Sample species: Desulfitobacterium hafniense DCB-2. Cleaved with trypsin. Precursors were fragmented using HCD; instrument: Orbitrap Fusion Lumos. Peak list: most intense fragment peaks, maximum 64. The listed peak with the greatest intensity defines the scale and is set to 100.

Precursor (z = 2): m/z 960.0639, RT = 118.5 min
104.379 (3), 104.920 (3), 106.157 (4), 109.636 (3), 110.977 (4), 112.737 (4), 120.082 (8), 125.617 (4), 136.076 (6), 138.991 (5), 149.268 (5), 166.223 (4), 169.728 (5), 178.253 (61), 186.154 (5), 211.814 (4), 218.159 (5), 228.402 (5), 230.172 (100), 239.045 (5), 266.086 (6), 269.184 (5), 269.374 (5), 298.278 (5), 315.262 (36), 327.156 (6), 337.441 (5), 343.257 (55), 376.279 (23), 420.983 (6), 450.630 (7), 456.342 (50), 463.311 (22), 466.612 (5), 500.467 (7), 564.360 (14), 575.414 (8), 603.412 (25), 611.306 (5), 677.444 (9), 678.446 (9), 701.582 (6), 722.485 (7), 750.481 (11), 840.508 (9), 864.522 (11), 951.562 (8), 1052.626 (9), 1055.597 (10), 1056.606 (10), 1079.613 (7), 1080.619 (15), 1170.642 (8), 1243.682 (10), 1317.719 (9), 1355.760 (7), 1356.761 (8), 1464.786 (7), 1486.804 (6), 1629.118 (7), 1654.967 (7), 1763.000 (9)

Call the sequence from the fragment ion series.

Neutral precursor mass: 1918.113 Da, from m/z 960.0639 at charge 2+.

The y series is read from the C-terminus and starts from water plus a proton (19.018):
y1 376.279: +357.261 = K(+229.16)
y2 463.311: +87.032 = S
y3 564.360: +101.049 = T
y4 677.444: +113.084 = L/I
y5 840.508: +163.064 = Y
y? 1055.597: +215.089 = a gap that may be N + T, or Q + S (this step gives no order)
Last y -> MH+ (whole peptide): 863.52 = unidentified residues

b series, read from the N-terminus, beginning at a proton (1.007):
b1 343.257: +342.250 = L/I with the terminal +229.16
b2 456.342: +113.085 = L/I
b3 603.412: +147.070 = F
b4 750.481: +147.069 = F
b5 864.522: +114.041 = N
b6 951.562: +87.040 = S
b? 1079.613: +128.051 = a gap that may be Q, or A + G (this step gives no order)
b? 1355.760: +276.147 = a gap that may be L/I + Y (this step gives no order)
Between the last b ion and the whole peptide (MH+ - H2O): 545.35 = unidentified residues

That gives (tmt)-LLFFNS<128.051>YLTSK(tmt); these steps do not settle the rest. Any L could be I.

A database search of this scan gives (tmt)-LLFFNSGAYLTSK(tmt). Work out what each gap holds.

128.051 Da is GA, whose residues add up to 128.059.
Whole peptide: calculated 1918.097 Da, measured 1918.113.

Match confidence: almost certain, 99%
Peak annotations: [(120.082, "immonium F"), (136.076, "immonium Y"), (230.172, "tag ion"), (315.262, "a1"), (343.257, "b1"), (376.279, "y1"), (456.342, "b2"), (463.311, "y2"), (564.360, "y3"), (575.414, "a3"), (603.412, "b3"), (677.444, "y4"), (722.485, "a4"), (750.481, "b4"), (840.508, "y5"), (864.522, "b5"), (951.562, "b6"), (1055.597, "y8"), (1056.606, "y8 M+1"), (1079.613, "b8"), (1355.760, "b10"), (1356.761, "b10 M+1")]